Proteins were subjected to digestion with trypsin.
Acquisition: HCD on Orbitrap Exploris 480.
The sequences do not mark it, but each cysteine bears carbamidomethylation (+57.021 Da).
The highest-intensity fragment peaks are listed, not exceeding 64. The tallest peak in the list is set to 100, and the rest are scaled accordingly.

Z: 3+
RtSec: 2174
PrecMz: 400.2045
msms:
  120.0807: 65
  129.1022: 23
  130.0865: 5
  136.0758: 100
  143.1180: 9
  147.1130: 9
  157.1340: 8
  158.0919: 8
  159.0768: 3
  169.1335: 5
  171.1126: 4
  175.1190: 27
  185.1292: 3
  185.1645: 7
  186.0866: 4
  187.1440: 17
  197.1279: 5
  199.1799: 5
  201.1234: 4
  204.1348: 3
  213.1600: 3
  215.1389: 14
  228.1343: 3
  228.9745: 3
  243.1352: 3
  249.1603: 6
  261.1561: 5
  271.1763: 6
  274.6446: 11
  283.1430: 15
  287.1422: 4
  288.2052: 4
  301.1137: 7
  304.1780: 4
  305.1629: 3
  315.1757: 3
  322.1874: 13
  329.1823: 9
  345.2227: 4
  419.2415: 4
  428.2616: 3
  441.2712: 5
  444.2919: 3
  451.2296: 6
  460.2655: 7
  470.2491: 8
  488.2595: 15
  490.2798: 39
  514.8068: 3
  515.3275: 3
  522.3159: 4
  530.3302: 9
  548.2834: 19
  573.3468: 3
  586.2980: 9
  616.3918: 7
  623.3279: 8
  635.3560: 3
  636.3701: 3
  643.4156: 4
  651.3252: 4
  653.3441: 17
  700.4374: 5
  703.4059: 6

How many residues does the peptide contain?
Residue count: 9.

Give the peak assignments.
120.0807 imm(F)
136.0758 imm(Y)
158.0919 y1-NH3
175.1190 y1
274.6446 y4(2+)
304.1780 b2
305.1629 y2-NH3
322.1874 y2
451.2296 y3
460.2655 a4
470.2491 b4-H2O
488.2595 b4
548.2834 y4
623.3279 a5
651.3252 b5

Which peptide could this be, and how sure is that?
RFPSYPEFR 99%

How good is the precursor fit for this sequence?
Compared with the calculated m/z (400.2050), the error amounts to -1.2 ppm.

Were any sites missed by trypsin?
The peptide has 1, after R1.